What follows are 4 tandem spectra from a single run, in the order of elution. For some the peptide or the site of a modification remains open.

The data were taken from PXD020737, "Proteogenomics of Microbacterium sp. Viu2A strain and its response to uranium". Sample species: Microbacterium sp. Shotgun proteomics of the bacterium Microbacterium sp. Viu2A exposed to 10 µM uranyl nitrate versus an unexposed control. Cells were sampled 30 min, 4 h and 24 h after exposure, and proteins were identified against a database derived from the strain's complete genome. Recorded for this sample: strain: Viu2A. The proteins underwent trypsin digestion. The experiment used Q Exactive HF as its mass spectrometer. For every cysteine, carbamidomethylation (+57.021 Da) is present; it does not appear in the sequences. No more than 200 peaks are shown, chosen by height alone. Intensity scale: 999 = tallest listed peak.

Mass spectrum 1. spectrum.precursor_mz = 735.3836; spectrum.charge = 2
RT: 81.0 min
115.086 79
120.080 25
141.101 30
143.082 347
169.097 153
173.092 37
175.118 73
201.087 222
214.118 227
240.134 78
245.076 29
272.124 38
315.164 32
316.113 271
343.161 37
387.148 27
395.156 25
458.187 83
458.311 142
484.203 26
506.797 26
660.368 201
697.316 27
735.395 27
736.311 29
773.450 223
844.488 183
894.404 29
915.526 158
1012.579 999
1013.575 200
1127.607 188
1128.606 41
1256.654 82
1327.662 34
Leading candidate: not identified

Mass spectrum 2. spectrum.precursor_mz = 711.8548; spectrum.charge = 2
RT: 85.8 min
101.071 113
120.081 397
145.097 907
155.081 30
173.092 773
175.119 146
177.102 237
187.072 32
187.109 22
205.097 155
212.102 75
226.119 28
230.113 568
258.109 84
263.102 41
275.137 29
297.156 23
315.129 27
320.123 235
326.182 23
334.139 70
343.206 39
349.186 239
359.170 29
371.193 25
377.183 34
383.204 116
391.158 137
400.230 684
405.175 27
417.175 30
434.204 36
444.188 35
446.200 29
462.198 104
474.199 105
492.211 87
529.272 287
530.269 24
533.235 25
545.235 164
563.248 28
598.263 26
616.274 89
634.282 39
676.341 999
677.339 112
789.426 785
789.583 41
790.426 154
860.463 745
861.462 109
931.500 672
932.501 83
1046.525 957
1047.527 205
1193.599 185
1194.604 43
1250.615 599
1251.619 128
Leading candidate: no reliable match

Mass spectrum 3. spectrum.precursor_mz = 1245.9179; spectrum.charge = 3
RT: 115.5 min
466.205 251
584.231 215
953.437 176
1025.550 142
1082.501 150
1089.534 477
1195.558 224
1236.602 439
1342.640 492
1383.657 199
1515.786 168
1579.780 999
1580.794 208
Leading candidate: AGHEAPYNIELFSGSPDDANAPVFFN[Deamidated]GAM[Oxidation]DVLQPK
Estimated confidence: 0.70
Peak assignments:
- b5+, 466.205
- int(PDDANA), 584.231
- b9+, 953.437
- b10+, 1082.501
- y10+, 1089.534
- b11+, 1195.558
- y11+, 1236.602
- b12+, 1342.640
- y12+, 1383.657
- y14-CH4SO+, 1515.786
- y14+, 1579.780
- y14+ M+1, 1580.794

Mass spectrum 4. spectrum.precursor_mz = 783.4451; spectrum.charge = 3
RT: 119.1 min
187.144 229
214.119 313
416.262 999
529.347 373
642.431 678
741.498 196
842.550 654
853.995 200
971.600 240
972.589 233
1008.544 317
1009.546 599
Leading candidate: AAAVLLGHTLDDQAETVLLGLAR as its M+1 isotope
Estimated confidence: 0.90
Peak assignments:
- b3+, 214.119
- y4+, 416.262
- y5+, 529.347
- y6+, 642.431
- y7+, 741.498
- y8+, 842.550
- y9+, 971.600
- y19-NH3++, 1009.546